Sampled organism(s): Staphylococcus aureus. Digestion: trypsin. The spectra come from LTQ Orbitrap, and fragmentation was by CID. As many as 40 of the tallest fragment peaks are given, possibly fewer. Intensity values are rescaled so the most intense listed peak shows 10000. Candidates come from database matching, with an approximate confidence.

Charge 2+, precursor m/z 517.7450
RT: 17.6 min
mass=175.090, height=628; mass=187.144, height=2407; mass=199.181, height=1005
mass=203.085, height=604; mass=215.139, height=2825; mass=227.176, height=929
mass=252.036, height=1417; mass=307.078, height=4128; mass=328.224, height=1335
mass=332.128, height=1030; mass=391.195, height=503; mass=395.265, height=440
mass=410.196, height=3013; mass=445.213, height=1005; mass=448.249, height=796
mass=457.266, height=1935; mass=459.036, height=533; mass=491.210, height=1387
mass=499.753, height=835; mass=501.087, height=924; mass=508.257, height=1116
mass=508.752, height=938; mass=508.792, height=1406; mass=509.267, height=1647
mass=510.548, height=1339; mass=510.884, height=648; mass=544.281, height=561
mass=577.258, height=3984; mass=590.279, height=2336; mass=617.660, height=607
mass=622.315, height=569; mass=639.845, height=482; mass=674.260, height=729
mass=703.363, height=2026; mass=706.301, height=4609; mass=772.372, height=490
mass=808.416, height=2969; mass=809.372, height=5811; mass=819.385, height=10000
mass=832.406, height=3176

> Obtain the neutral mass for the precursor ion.
M = (m/z − 1.00728) × 2 = 1033.475 Da.

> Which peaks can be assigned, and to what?
  175.090 a2
  203.085 b2
  332.128 b3
  445.213 b4
  491.210 y4
  544.281 b5
  590.279 y5
  703.363 y6
  832.406 y7

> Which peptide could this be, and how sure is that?
AMEIVDNDK - 99%